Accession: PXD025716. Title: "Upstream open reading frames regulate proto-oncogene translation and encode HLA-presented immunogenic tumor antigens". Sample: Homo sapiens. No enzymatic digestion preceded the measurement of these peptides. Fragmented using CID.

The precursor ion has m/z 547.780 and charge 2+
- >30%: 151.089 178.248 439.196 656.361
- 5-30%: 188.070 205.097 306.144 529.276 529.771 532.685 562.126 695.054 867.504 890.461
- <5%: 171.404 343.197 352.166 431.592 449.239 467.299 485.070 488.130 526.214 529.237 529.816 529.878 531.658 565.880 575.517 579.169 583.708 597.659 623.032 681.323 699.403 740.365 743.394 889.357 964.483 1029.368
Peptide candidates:
1) TALQEISFW [99%]
Cleavages seen: 4 of 8 | Organism: Homo sapiens | Measured neutral mass: 1093.545 Da
Peak annotations: 205.097 y1; 352.166 y2; 439.196 y3; 681.323 y5; 656.361 b6; 743.394 b7; 890.461 b8